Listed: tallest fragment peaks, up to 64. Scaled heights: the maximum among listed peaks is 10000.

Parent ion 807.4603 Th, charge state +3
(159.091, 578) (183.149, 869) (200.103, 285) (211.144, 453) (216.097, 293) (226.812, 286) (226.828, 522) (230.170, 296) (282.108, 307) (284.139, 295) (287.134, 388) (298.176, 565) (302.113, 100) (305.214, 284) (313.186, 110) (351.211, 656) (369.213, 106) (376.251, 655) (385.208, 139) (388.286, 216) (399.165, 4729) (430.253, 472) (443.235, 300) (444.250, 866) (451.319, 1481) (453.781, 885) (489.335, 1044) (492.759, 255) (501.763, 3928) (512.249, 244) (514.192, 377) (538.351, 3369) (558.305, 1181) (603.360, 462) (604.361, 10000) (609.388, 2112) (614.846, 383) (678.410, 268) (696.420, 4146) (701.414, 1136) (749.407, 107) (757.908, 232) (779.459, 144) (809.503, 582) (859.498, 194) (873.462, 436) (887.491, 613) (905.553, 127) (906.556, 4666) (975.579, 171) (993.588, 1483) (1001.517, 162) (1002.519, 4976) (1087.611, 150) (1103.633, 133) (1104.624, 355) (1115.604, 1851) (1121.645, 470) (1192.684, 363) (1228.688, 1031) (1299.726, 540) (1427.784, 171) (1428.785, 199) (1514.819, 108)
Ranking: {"[TMTpro]-ALDPWDLLAQSPISASK[TMTpro]": "99%"}
Explained intensity: 82%
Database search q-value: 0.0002
Protein match: YusX protein (yusX, Q6MHE7)
Species: Bdellovibrio bacteriovorus
Measured neutral mass: 2419.359 Da
Annotation:
- immonium W, 159.091
- PI-CO internal, 183.149
- AQ internal, 200.103
- PI internal, 211.144
- QS internal, 216.097
- PW internal, 284.139
- AQS internal, 287.134
- SPI internal, 298.176
- WD internal, 302.113
- whole tag, 305.214
- LAQ internal, 313.186
- PISA internal, 369.213
- b1, 376.251
- SPIS internal, 385.208
- DPW internal, 399.165
- y1, 451.319
- y6++, 453.781
- b2, 489.335
- LDPW internal, 512.249
- DPWD internal, 514.192
- y2, 538.351
- b3, 604.361
- y3, 609.388
- y4-H2O, 678.410
- y4, 696.420
- b4, 701.414
- y5, 809.503
- a5, 859.498
- b5, 887.491
- y6, 906.556
- y7-H2O, 975.579
- y7, 993.588
- b6, 1002.519
- a7, 1087.611
- y8-H2O, 1103.633
- y8-NH3, 1104.624
- b7, 1115.604
- y8, 1121.645
- y9, 1192.684
- b8, 1228.688
- b9, 1299.726
- b10, 1427.784
- b10 M+1, 1428.785
- b11, 1514.819

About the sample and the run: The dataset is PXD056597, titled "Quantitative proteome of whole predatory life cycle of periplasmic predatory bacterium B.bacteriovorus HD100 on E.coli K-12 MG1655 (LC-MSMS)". Species: Bdellovibrio bacteriovorus HD100. Conditions of this sample: strain: HD100 and K-12 MG1655; material: cell pellet; genotype: wild type; medium: Ca/HEPES buffer. Protease for the digest: trypsin. Spectra from Orbitrap Fusion Lumos.